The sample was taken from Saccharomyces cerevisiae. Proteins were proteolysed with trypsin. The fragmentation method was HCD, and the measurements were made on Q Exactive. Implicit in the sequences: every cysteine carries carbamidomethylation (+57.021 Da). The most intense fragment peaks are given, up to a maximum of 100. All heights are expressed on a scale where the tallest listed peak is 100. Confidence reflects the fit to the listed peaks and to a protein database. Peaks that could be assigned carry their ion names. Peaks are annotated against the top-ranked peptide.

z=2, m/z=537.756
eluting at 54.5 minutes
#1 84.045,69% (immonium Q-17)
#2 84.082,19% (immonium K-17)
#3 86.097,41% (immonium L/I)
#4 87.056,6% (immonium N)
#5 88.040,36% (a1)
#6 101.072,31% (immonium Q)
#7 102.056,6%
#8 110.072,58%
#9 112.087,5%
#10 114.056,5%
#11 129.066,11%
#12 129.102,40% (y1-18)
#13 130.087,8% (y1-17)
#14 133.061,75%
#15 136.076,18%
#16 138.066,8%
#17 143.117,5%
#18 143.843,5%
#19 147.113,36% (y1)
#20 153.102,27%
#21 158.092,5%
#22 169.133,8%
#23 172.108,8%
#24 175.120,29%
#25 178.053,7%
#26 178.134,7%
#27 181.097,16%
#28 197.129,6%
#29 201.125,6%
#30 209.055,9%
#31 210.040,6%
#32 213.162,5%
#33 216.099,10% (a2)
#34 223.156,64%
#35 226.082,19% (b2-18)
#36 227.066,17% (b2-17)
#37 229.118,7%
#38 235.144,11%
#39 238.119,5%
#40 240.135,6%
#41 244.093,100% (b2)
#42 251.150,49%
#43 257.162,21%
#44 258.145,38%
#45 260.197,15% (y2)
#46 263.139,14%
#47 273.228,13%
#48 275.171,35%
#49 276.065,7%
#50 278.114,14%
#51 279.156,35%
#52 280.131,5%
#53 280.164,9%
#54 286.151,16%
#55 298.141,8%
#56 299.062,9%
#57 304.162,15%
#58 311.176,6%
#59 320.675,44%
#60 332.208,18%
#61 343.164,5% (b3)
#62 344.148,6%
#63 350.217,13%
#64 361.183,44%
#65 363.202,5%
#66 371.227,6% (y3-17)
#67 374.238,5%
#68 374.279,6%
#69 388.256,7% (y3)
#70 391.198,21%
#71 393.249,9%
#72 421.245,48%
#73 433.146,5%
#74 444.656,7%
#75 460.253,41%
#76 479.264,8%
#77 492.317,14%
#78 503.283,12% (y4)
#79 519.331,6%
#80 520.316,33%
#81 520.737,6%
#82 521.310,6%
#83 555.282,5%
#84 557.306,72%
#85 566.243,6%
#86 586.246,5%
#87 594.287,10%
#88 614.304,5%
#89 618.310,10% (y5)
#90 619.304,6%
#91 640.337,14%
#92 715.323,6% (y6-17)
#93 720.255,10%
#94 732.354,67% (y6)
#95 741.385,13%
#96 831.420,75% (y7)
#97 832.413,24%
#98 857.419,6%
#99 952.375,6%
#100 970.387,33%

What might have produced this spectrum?
DQVNDDQLK [very high]

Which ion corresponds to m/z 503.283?
m/z 503.283 represents y4, namely the last 4 residues (DQLK), charge 1+.